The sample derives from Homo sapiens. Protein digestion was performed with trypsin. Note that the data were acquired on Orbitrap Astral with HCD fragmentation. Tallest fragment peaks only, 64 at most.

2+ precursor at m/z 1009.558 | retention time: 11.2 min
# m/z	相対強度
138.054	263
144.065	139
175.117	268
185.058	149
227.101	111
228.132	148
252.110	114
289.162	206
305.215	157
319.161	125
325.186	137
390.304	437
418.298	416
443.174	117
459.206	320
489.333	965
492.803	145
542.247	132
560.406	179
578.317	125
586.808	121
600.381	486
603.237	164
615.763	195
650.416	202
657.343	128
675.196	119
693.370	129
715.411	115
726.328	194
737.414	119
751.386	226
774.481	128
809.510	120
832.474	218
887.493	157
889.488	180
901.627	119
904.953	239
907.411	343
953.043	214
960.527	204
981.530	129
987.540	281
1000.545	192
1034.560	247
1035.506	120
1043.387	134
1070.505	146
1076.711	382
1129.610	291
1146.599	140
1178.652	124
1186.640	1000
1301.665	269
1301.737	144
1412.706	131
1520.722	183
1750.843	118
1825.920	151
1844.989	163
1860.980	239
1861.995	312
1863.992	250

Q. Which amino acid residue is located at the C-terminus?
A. R, arginine.

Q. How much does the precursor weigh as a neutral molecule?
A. Multiplying (m/z − 1.00728) by 2 gives a neutral mass of 2017.101 Da.

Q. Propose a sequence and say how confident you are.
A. (tmtpro)-LAVEDGATEIDVVINR (confidence 0.99)

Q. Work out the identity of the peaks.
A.
- 175.117: y1
- 289.162: y2
- 305.215: intact tag
- 390.304: a1
- 418.298: b1
- 459.206: int. TEID
- 489.333: b2
- 560.406: a3
- 600.381: y5
- 715.411: y6
- 832.474: b5
- 889.488: b6
- 960.527: b7
- 1000.545: parent-H2O 2+
- 1129.610: y10
- 1186.640: y11
- 1301.665: y12
- 1412.706: y13-H2O

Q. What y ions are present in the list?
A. y1, y2, y5, y6, y10, y11 and y12.

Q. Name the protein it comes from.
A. Deoxyribose-phosphate aldolase (DERA, Q9Y315), residues 145 to 160.